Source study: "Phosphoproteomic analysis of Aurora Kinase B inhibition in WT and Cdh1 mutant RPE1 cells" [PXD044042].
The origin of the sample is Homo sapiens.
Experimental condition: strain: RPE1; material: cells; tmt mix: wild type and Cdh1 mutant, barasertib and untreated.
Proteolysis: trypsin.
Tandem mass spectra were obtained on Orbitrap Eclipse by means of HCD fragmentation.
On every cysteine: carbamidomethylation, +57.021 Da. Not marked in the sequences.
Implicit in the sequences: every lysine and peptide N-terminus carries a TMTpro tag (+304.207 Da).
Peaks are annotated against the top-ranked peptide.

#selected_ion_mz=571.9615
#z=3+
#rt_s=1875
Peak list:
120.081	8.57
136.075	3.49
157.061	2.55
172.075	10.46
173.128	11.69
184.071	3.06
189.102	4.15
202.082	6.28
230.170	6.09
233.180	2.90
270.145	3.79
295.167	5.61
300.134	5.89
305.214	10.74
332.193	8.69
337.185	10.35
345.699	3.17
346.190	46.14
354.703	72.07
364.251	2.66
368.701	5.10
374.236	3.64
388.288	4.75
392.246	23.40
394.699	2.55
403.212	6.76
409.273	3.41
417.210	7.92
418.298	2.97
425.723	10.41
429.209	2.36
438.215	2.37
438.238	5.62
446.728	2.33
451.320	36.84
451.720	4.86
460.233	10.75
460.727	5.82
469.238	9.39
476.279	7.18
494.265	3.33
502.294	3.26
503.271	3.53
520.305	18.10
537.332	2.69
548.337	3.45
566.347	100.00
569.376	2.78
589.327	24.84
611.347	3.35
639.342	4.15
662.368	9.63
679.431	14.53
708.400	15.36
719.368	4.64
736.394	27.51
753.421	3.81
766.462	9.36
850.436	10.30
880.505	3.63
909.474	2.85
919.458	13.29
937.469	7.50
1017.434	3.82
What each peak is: 566.347: y2+, 451.320: y1+, 736.394: b4-H3PO4+, 589.327: b3-H3PO4+, 392.246: b1+, 520.305: b2+, 679.431: y3+, 305.214: intact tag, 850.436: b5-H3PO4+, 766.462: y4+, 120.081: imm F, 937.469: b6-H3PO4+, 202.082: int. NS, 1017.434: b6-H2O+, 880.505: y5+, 548.337: y2-H2O+, 502.294: b2-H2O+, 184.071: int. NS-H2O, 364.251: a1+
Candidate: SQS[Phospho]FNSIDK
ID confidence: confident, 99%
Modifications: phosphorylation on S3 | Chemical formula: C59[13C]14H119N14[15N]4O26P | Calculated monoisotopic mass: 1712.8632 Da | Precursor error: -0.3 ppm | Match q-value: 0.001 | Protein: Neuron navigator 3 (NAV3, Q8IVL0) | Organism: Homo sapiens